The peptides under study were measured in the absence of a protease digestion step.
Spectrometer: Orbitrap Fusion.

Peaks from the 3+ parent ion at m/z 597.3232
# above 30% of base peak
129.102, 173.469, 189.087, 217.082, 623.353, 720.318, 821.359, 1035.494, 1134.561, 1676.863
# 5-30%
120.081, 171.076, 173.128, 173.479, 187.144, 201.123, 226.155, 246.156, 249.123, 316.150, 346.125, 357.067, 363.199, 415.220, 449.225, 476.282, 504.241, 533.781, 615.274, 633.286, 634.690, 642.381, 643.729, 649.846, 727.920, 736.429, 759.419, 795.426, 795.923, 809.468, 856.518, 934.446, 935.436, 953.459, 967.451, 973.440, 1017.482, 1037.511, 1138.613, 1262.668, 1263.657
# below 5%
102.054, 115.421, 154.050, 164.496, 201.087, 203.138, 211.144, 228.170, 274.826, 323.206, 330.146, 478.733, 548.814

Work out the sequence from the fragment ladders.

The neutral mass is 1788.948 Da for the 3+ precursor at m/z 597.3232.

Beginning at water plus a proton (19.018), read the y ions from the C-terminus:
y2 246.156: +227.138 = a mass that would fit A + R, or L/I + N, or Q + V
y4 504.241: +258.085 = perhaps E + E
y5 633.286: +129.045 = E
y6 720.318: +87.032 = S
y7 821.359: +101.041 = T
y8 934.446: +113.087 = L/I
y9 1035.494: +101.048 = T
y10 1134.561: +99.067 = V
y11 1262.668: +128.107 = K
y ion 1676.863: +414.195 = an open gap
Remainder from the last y ion to MH+: 113.09 = L/I

Start at 1.007 (a proton) and follow the b series from the N-terminus:
b2 201.123: +200.116 = a mass that would fit L/I + S, or T + V
b3 316.150: +115.027 = D
b ion 856.518: +540.368 = an open gap

b 201.123 plus y 1676.863 differs from the neutral mass plus two protons by 87.02 = S
b 316.150 plus y 1262.668 differs from the neutral mass plus two protons by 212.14 = a mass that would fit L/I + V

That gives LSD[212.14 Da]KVTLTSE[258.085 Da][227.138 Da]; these steps do not settle the rest. L is written for L/I.

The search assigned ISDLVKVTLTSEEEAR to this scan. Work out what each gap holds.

Gap 212.14 -> LV (212.152)
Gap 258.085 -> EE (258.085)
Gap 227.138 -> AR (227.138)
Peptide mass: 1788.947 Da (calculated).

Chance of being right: 0.98
Fragment annotation: 246.16 (y2), 504.24 (y4), 633.29 (y5), 720.32 (y6), 821.36 (y7), 934.45 (y8), 1035.49 (y9), 1134.56 (y10), 1262.67 (y11), 795.43 (y14^2+), 1676.86 (y15), 201.12 (b2), 316.15 (b3), 856.52 (b8), 615.27 (y5-H2O), 1017.48 (y9-H2O), 173.13 (a2), 171.08 (TS-H2O internal), 189.09 (TS internal), 201.09 (EA internal), 217.08 (SE internal), 228.17 (VK internal), 346.13 (SEE internal), 415.22 (SDLV internal), 102.05 (immonium E)